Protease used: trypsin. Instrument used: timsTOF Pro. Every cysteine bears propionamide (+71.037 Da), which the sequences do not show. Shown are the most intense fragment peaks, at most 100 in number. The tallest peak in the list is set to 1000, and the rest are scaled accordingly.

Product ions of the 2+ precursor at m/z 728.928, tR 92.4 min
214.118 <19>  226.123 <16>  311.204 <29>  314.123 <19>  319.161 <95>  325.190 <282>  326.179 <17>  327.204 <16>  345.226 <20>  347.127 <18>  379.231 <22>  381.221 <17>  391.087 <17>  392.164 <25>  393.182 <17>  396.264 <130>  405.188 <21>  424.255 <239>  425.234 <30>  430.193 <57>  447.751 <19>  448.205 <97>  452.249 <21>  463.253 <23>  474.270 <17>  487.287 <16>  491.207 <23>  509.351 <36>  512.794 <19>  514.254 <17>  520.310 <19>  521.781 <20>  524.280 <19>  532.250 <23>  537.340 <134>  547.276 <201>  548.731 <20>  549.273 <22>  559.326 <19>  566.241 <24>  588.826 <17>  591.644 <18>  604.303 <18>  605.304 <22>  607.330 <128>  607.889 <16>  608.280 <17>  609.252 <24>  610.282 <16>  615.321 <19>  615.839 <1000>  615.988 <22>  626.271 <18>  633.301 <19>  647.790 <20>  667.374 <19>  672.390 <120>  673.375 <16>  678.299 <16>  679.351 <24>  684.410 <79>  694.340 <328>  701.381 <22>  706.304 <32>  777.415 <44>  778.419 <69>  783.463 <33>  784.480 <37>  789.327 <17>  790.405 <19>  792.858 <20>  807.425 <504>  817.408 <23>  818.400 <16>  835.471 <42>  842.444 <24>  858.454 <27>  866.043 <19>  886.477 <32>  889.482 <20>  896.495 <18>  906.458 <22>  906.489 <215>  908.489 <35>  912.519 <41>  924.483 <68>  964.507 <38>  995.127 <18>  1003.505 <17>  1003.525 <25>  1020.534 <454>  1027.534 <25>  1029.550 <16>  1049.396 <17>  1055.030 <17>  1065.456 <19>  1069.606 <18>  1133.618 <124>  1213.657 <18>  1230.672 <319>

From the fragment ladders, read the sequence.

The neutral mass of the precursor (m/z 728.928, 2+) is 1455.841 Da.

y ions read from the C-terminal end; the starting point is water plus a proton (19.018):
y ion 319.161: +300.143 = a stretch that the mass alone does not identify
y ion 448.205: +129.044 = E
y ion 547.276: +99.071 = V
y ion 694.340: +147.064 = F
y ion 807.425: +113.085 = L/I
y ion 906.489: +99.064 = V
y ion 1020.534: +114.045 = N
y ion 1133.618: +113.084 = L/I
y ion 1230.672: +97.054 = P
End of the y ladder to MH+: 226.18 = tentatively L/I + L/I

Combined: <226.18>PLNVLFVE<300.143>. These steps give only the mass of each gap. Any L could be I.

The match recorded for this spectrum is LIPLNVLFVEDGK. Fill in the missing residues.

The gap of 226.18 is LI, calculated 226.168.
The gap of 300.143 is DGK, calculated 300.143.
The whole peptide comes to 1455.834 Da, against 1455.841 measured.

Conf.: firm
Ions assigned: y11 2+ at 615.839; y7 at 807.425; y9 at 1020.534; y6 at 694.340; y11 at 1230.672; int PLNV at 424.255; y8 at 906.489; y5 at 547.276; int PLNVL at 537.340; y11-NH3 2+ at 607.330; y10 at 1133.618; y4 at 448.205; y3 at 319.161; int PLNVLF at 684.410; y4-H2O at 430.193; int NV at 214.118; y7-NH3 at 790.405; y9-NH3 at 1003.505; int NVLF at 474.270; int LNV at 327.204